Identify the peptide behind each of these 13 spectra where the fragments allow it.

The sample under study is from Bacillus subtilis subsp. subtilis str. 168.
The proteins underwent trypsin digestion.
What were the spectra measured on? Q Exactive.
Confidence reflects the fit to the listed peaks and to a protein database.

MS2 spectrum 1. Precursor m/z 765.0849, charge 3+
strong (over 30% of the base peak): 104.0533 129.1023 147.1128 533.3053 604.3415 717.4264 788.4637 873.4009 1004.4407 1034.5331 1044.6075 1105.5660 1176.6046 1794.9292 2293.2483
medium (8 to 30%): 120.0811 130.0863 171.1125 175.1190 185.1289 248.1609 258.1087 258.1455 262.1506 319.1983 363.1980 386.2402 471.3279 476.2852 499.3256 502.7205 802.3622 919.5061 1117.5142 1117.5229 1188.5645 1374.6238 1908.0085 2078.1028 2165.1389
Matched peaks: 120.0811 Imm-F; 129.1023 y1-H2O; 130.0863 y1-NH3; 147.1128 y1; 248.1609 y2; 258.1455 int SGL; 319.1983 y3; 386.2402 b4; 471.3279 a5; 499.3256 b5; 1044.6075 y9; 1794.9292 y17; 1908.0085 y18; 2078.1028 y20; 2165.1389 y21; 2293.2483 prec
Potential peptides:
- KSGLLGISGFSSDLRDIVEATK	90%

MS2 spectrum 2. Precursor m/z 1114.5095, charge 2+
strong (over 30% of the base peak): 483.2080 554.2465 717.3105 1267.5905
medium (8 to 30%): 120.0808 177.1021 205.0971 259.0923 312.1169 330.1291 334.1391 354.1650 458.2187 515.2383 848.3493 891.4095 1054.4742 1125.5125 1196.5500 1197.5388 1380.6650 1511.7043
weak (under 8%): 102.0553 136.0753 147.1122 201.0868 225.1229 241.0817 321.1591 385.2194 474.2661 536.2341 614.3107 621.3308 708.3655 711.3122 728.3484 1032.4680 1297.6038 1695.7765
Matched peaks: 102.0553 Imm-E; 136.0753 Imm-Y; 147.1122 y1; 201.0868 int EA; 225.1229 b2; 241.0817 int EE-H2O; 259.0923 int EE; 312.1169 int EEA-H2O; 321.1591 y2; 330.1291 int EEA; 354.1650 b3; 458.2187 y3; 483.2080 b4; 515.2383 y4; 536.2341 b5-H2O; 554.2465 b5; 614.3107 y5; 717.3105 b6; 728.3484 y6; 848.3493 b7; 891.4095 y7; 1032.4680 b9; 1054.4742 y8; 1125.5125 y9; 1196.5500 y10; 1267.5905 y11; 1380.6650 y12; 1511.7043 y13; 1695.7765 b15-H2O
Potential peptides:
- [-17.0265]-QLEEAYMIAAAYYNVGHC[+71.0371]K	90%

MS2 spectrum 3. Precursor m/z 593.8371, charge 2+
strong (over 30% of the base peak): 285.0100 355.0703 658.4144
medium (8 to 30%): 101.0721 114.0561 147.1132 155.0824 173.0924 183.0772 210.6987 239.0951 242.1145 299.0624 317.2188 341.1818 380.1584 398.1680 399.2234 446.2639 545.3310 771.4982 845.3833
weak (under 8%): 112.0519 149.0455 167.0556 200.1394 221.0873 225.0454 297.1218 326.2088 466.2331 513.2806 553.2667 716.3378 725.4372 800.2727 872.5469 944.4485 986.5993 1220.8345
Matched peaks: 147.1132 y1; 173.0924 a2; 183.0772 b2-H2O; 297.1218 b3-H2O; 317.2188 y3; 398.1680 b4-H2O; 399.2234 int LVEG; 446.2639 y4; 545.3310 y5; 658.4144 y6; 771.4982 y7; 872.5469 y8; 986.5993 y9
Potential peptides:
- EANTILVEGIK	99%

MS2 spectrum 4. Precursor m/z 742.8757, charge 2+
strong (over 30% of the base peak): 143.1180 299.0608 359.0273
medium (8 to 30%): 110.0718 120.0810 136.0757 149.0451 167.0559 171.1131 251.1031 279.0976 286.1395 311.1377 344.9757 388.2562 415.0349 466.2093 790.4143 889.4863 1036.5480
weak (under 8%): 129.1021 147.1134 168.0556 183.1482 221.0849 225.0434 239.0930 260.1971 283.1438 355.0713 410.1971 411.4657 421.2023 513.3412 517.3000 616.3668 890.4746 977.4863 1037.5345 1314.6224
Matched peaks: 120.0810 Imm-F; 129.1021 y1-H2O; 136.0757 Imm-Y; 143.1180 a2; 147.1134 y1; 171.1131 b2; 260.1971 y2; 286.1395 b3; 388.2562 y4; 517.3000 y5; 616.3668 y6; 790.4143 y7; 889.4863 y8; 1036.5480 y9; 1314.6224 y11
Potential peptides:
- GLDYFVC[+71.0371]VEGALK	90%

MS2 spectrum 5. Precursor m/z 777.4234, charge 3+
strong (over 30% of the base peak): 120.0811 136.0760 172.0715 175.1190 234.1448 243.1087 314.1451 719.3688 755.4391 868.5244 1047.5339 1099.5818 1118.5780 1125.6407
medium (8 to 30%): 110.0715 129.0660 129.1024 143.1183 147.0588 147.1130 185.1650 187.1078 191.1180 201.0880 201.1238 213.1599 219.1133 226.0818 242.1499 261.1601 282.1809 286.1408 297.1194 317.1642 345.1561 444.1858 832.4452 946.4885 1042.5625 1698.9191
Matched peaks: 175.1190 y1; 242.1499 int GIA; 286.1408 int GID; 345.1561 int LC[+71.0371]G; 719.3688 y7; 755.4391 b7; 832.4452 y8; 868.5244 b8; 946.4885 y9; 1042.5625 b9; 1047.5339 y10; 1099.5818 b10; 1118.5780 y11
Potential peptides:
- RGIDTIVLC[+71.0371]GIATNIGVESTAR	90%

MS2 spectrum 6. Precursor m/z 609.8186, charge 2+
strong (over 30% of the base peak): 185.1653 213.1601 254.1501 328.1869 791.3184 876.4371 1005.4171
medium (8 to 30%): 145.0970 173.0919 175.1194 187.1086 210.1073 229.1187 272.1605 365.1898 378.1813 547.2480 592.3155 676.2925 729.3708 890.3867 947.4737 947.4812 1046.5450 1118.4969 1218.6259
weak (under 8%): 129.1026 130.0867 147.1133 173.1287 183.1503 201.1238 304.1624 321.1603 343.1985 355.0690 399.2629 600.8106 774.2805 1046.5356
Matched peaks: 129.1026 y1-H2O; 130.0867 y1-NH3; 145.0970 a2; 147.1133 y1; 173.0919 b2; 254.1501 b3-H2O; 272.1605 b3; 321.1603 y2; 343.1985 b4; 365.1898 y6^2+; 378.1813 y3; 592.3155 y5; 600.8106 prec-H2O^2+; 729.3708 y6; 876.4371 y7; 947.4737 y8; 1046.5450 y9; 1218.6259 prec
Potential peptides:
- ATVAFHTLGC[+71.0371]K	90%

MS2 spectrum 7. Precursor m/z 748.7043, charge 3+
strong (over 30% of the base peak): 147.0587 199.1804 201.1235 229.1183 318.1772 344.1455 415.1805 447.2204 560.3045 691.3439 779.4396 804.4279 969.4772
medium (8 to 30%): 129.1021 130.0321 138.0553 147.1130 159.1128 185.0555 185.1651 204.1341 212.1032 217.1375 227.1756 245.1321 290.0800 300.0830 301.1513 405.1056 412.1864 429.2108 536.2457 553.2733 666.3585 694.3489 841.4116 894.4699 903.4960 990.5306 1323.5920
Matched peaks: 129.1021 y1-H2O; 147.1130 y1; 199.1804 a2; 201.1235 int ID-CO; 204.1341 y2; 212.1032 int PN; 217.1375 int LM-CO; 227.1756 b2; 229.1183 int ID; 245.1321 int LM; 290.0800 int DC[+71.0371]; 301.1513 y3-NH3; 318.1772 y3; 405.1056 int DC[+71.0371]D; 429.2108 y4-H2O; 447.2204 y4; 560.3045 y5; 666.3585 b8; 691.3439 y6; 779.4396 b9; 804.4279 y7; 894.4699 b10; 903.4960 y8; 990.5306 y9; 1323.5920 b14-H2O
Potential peptides:
- LLGGGGPNIDC[+71.0371]DASVLMLENGK	90%

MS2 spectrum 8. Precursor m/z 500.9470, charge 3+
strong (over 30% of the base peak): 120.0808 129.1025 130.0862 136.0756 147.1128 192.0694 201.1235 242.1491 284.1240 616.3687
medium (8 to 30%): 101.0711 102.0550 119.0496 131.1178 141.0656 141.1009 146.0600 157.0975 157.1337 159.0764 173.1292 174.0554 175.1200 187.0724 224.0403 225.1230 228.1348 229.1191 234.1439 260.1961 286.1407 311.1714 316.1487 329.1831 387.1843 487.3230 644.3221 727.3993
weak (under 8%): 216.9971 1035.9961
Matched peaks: 101.0711 Imm-Q; 102.0550 Imm-E; 129.1025 y1-H2O; 130.0862 y1-NH3; 147.1128 y1; 225.1230 b2-NH3; 228.1348 int GGL; 242.1491 b2; 260.1961 y2; 311.1714 b3-H2O; 316.1487 int SID; 329.1831 b3; 487.3230 y5; 616.3687 y6; 644.3221 b6; 727.3993 y7-NH3
Potential peptides:
- LQSSIDLQEGGLLK	99%

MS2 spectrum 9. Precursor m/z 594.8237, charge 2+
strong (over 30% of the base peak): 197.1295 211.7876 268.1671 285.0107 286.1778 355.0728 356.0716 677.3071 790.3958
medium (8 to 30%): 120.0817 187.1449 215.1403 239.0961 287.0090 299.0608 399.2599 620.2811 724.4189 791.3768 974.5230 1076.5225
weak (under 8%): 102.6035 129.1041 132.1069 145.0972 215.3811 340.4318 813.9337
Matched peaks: 129.1041 y1-H2O; 187.1449 a2; 197.1295 b2-H2O; 215.1403 b2; 268.1671 b3-H2O; 286.1778 b3; 399.2599 b4; 620.2811 y6; 677.3071 y7; 790.3958 y8; 974.5230 y10
Potential peptides:
- ITALIGANGC[+71.0371]GK	90%

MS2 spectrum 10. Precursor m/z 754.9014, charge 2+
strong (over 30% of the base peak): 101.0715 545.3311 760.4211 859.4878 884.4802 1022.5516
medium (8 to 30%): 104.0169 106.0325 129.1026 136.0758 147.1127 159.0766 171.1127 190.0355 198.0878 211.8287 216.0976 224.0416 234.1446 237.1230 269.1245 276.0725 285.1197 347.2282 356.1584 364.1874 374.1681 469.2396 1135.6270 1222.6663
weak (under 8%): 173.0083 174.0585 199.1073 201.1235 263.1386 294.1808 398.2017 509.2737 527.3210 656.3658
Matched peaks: 101.0715 Imm-Q; 129.1026 y1-H2O; 136.0758 Imm-Y; 147.1127 y1; 159.0766 b2; 171.1127 int PT-CO; 198.0878 int SQ-H2O; 199.1073 int PT; 201.1235 int SL; 216.0976 int SQ; 234.1446 y2; 263.1386 int YV; 269.1245 b3-H2O; 347.2282 y3; 356.1584 b4-H2O; 364.1874 int SLY; 374.1681 b4; 469.2396 b5-H2O; 527.3210 y5-H2O; 545.3311 y5; 656.3658 y6-NH3; 760.4211 y7; 859.4878 y8; 1022.5516 y9; 1135.6270 y10; 1222.6663 y11
Potential peptides:
- ASQSLYVSQPTISK	99%

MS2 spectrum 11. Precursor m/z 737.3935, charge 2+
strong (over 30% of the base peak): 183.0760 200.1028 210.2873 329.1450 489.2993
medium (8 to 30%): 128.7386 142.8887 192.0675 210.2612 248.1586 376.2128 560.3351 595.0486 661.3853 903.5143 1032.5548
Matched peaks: 183.0760 b2-NH3; 200.1028 b2; 248.1586 y2; 329.1450 b3; 376.2128 y3; 489.2993 y4; 560.3351 y5; 661.3853 y6; 903.5143 y8; 1032.5548 y9
Potential peptides:
- AQEIELETALQTK	99%

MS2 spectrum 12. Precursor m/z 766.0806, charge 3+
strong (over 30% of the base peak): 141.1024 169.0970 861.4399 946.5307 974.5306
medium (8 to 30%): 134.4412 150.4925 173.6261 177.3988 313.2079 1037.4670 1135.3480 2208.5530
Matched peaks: 861.4399 b7; 946.5307 a8; 974.5306 b8
Potential peptides:
- RYIEELGLPAYDAMVLTLTK	60%

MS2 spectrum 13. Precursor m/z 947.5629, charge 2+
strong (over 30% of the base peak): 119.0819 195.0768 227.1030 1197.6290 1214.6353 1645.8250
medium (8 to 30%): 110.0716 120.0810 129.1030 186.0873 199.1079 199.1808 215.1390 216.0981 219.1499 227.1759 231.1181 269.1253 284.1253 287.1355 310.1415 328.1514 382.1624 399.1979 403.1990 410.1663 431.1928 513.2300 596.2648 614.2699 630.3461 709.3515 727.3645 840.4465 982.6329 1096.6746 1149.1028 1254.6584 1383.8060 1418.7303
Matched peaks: 129.1030 y1-H2O; 199.1808 a2; 227.1759 b2; 982.6329 y9; 1096.6746 y10; 1383.8060 y12
Potential peptides:
- LIVNAC[+71.0371]INPLTALLQVK	90%